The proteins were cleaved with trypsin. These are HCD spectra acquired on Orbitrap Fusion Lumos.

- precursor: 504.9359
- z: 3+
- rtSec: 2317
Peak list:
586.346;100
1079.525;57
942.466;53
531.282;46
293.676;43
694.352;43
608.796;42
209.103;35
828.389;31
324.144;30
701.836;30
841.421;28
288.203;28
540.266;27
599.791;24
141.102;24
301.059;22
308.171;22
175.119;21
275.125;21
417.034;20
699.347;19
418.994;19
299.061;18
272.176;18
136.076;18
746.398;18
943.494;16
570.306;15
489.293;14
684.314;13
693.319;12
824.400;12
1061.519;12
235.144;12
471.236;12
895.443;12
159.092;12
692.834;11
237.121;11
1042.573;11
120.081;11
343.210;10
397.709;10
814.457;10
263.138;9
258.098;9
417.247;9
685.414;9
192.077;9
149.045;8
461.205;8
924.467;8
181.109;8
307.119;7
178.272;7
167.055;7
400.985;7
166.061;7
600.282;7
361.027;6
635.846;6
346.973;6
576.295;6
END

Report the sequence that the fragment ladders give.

The uncharged mass of the precursor at m/z 504.9359 (3+) is 1511.786 Da.

y series, reading in from the C-terminus, initial value water plus a proton (19.018):
y1 175.119: +156.101 = R
y3 489.293: +314.174 = a gap that may be K + W (this step gives no order)
y4 586.346: +97.053 = P
y5 685.414: +99.068 = V
y6 814.457: +129.043 = E
y7 943.494: +129.037 = E
y8 1042.573: +99.079 = V
Step from the last y ion to MH+: 470.22 = residues not identified by this step

Starting from a proton (1.007), the b series reads from the N-terminus:
b2 209.103: +208.096 = a gap that may be A + H (this step gives no order)
b3 308.171: +99.068 = V
b4 471.236: +163.065 = Y
b5 570.306: +99.070 = V
b6 699.347: +129.041 = E
b7 828.389: +129.042 = E

Reading, N- to C-terminus: {208.096}VYVEEVP{314.174}R (unresolved stretches are given as masses).

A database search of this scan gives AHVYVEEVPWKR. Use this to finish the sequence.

- AH: calculated 208.096, observed 208.096
- WK: calculated 314.174, observed 314.174
Total: 1511.788 Da calculated, 1511.786 Da from the precursor.

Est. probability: 99%
Peak identities: 136.076: imm Y; 159.092: imm W; 175.119: y1; 181.109: a2; 209.103: b2; 293.676: y4++; 308.171: b3; 343.210: y5++; 471.236: b4; 489.293: y3; 570.306: b5; 586.346: y4; 685.414: y5; 699.347: b6; 814.457: y6; 828.389: b7; 943.494: y7; 1042.573: y8